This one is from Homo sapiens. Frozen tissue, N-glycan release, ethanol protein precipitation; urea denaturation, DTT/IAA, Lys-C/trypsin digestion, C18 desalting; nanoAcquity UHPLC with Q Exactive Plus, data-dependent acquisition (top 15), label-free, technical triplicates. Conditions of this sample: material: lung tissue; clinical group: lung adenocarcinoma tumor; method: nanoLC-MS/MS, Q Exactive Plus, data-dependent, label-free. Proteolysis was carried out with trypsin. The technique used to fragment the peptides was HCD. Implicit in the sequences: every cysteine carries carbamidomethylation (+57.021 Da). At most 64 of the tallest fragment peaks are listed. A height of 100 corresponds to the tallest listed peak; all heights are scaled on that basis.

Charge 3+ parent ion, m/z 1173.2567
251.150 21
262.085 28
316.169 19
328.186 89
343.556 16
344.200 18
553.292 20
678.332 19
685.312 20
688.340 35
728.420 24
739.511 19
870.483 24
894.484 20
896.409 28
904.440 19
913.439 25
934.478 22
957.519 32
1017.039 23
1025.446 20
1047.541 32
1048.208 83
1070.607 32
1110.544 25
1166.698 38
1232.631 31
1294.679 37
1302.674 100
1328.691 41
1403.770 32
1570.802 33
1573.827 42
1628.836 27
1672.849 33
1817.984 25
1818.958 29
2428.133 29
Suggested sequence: VLDINDNEPVFTQDVFVGSVEELSAAHTLVMK picked at isotope +1 - 85%
Elemental formula: C156H246N38O52S
Calculated monoisotopic mass: 3515.7494 Da
Intensity explained: 37%
Cleavages seen: 8 of 31
Precursor neutral mass: 3516.748 Da (M+1 peak)
Residues the ladder does not order: V1-D3, I4-E8, P9-V20, H27-L29, V30-K32
Fragment matches: b3 = 328.19, internal PVF = 344.20, y6 = 728.42, y8 = 870.48, b8-NH3 = 896.41, b8 = 913.44, y9 = 957.52, y10 = 1070.61, y24²⁺ = 1302.67, y12 = 1328.69, b29²⁺ = 1570.80